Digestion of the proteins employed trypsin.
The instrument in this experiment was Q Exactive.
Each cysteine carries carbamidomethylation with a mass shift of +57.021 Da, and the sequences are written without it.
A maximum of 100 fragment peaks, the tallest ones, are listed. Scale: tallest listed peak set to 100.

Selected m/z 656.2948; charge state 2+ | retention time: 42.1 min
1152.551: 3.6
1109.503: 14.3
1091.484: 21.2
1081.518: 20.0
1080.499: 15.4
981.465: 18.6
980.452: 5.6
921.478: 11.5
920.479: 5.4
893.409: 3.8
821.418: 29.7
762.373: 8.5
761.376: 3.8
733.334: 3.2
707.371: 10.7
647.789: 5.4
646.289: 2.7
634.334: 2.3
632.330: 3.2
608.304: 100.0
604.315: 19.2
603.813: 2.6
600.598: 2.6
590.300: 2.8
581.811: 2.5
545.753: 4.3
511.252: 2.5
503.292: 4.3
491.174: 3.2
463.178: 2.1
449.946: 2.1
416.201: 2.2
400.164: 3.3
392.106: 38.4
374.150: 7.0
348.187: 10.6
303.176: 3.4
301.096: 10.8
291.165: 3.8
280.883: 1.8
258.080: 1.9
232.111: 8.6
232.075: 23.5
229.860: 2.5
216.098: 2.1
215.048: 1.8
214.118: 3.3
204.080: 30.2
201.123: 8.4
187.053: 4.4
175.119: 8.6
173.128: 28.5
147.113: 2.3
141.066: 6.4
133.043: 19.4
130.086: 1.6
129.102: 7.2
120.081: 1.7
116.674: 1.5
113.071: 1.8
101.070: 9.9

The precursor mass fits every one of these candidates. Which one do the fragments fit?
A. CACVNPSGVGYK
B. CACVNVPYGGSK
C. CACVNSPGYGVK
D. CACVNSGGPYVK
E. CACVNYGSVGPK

CACVNVPYGGSK, labeled B. Matches among the b and y ions: 8 for A, 12 for B, 8 for C, 8 for D and 8 for E.

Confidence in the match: 99%
Peak labels:
147.11	y1
291.17	y3
348.19	y4
511.25	y5
608.30	y6
707.37	y7
821.42	y8
920.48	y9
1080.50	y10
232.08	b2
392.11	b3
491.17	b4
129.10	y1-H2O
130.09	y1-NH3
590.30	y6-H2O
133.04	a1
204.08	a2
463.18	a4
647.79	precursor-NH3²⁺
214.12	int VN
374.15	int CVN